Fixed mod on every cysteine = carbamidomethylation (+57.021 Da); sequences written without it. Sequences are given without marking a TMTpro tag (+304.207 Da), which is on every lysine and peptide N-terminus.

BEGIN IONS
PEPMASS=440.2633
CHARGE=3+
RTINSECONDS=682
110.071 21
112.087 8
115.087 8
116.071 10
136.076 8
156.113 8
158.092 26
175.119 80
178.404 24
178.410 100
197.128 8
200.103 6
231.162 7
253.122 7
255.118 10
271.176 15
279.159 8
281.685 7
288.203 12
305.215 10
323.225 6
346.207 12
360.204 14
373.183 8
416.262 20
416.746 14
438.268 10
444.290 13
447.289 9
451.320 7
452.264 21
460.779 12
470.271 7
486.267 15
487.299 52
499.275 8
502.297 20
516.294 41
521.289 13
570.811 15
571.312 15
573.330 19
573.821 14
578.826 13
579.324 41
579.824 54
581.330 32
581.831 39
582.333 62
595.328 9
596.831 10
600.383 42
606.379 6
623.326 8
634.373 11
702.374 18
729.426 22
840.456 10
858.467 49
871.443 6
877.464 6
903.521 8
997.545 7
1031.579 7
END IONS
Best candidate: REELAQIR - 0.99
Elemental formula: C50[13C]7H100N16[15N]2O17
Calculated monoisotopic mass: 1317.7689 Da
Error: -0.7 ppm
Matched intensity: 42%
Cleavages seen: 7 of 7
Source protein: NEDD8 ultimate buster 1 (NUB1, Q9Y5A7)
Position in protein: 415-422
Protein's organism: Homo sapiens
Measured neutral mass: 1317.768 Da
Peak assignments:
  175.119 y1
  288.203 y2
  416.262 y3
  487.299 y4
  600.383 y5
  729.426 y6
  858.467 y7
  231.162 b1++
  360.204 b3++
  416.746 b4++
  903.521 b5
  452.264 b5++
  1031.579 b6
  516.294 b6++
  158.092 y1-NH3
  271.176 y2-NH3
  470.271 y4-NH3
  840.456 y7-H2O
  573.330 b2-NH3
  702.374 b3-NH3
  200.103 int(AQ)
  112.087 imm(R-NH3)
  305.215 intact tag

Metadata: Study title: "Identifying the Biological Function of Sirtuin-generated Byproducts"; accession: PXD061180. The biological source of the sample is Homo sapiens. Conditions of this sample: strain: HCT116; material: cell lysate; extract: soluble fraction after 48-58 °C heat gradient; multiplexed treatments: water control, O-acetyl-ADP-ribose, ADP-ribose, nicotinamide, NAD, AMP (1 mM each). The proteins underwent trypsin digestion. Acquisition: HCD on Orbitrap Fusion Lumos.